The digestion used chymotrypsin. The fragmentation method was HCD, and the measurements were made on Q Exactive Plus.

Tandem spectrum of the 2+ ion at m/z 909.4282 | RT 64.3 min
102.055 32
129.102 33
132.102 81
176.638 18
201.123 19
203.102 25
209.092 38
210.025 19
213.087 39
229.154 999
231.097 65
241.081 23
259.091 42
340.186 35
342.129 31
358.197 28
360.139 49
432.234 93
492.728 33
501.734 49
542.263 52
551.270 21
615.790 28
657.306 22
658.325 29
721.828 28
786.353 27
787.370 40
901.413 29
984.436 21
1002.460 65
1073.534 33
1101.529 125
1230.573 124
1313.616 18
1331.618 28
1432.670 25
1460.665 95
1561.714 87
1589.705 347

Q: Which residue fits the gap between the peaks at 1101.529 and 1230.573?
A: For a gap of 129.044, the match is glutamate (E), with residue mass 129.043.

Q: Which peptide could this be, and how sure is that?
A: RFQPEENTVETEEPL, probability 99%

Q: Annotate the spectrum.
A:
  132.102 y1
  229.154 y2
  358.197 y3
  432.234 b3
  658.325 b5
  787.370 b6
  901.413 b7
  1002.460 b8
  501.734 b8++
  1101.529 b9
  551.270 b9++
  1230.573 b10
  615.790 b10++
  1331.618 b11
  1460.665 b12
  1589.705 b13
  340.186 y3-H2O
  492.728 b8-H2O++
  542.263 b9-H2O++
  1313.616 b11-H2O
  657.306 b11-H2O++
  721.828 b12-H2O++
  786.353 b13-H2O++
  1073.534 a9
  1432.670 a12
  1561.714 a13
  201.123 int. TV
  203.102 int. ET-CO
  213.087 int. ET-H2O
  231.097 int. ET
  241.081 int. EE-H2O
  259.091 int. EE
  342.129 int. ETE-H2O
  360.139 int. ETE
  102.055 imm. E